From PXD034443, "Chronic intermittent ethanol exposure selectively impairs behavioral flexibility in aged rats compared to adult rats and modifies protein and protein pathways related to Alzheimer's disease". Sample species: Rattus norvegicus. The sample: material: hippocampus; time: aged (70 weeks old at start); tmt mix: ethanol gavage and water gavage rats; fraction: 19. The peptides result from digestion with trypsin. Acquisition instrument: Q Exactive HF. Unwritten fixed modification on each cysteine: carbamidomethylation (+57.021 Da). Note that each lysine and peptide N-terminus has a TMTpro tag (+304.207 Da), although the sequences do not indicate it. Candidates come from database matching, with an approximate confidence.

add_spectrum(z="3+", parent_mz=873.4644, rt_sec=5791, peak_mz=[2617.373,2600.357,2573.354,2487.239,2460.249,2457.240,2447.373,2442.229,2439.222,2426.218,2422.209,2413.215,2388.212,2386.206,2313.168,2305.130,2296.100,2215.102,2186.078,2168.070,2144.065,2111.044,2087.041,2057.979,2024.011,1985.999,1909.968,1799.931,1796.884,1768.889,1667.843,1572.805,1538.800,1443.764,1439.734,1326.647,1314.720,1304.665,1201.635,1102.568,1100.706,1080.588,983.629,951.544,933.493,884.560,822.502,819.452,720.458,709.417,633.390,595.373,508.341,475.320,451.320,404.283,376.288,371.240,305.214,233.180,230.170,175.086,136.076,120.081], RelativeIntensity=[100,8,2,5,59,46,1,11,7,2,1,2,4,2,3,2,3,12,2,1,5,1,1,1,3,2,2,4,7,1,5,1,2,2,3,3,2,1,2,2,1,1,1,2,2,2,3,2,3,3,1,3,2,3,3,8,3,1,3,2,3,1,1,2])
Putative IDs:
* VAGTGEGGLEELVEELNSGK, carrying a sodium ion in place of a proton (+21.982 Da) at an undetermined site (prob. 90%)
Source protein: Drebrin-like protein (Dbnl, Q9JHL4)
Location: 42-61
Organism: Rattus norvegicus
What each peak is: 451.32 (y1+), 508.34 (y2+), 595.37 (y3+), 709.42 (y4+), 822.50 (y5+), 951.54 (y6+), 1080.59 (y7+), 1443.76 (y10+), 1572.81 (y11+), 1799.93 (y14+), 1986.00 (y16+), 2087.04 (y17+), 2144.07 (y18+), 2215.10 (y19+), 404.28 (b1+), 475.32 (b2+), 633.39 (b4+), 819.45 (b6+), 933.49 (b8+), 1326.65 (b11+), 1439.73 (b12+), 1538.80 (b13+), 1667.84 (b14+), 1796.88 (b15+), 1909.97 (b16+), 2024.01 (b17+), 2111.04 (b18+), 2168.07 (b19+), 376.29 (a1+), 1768.89 (a15+), 305.21 (whole tag)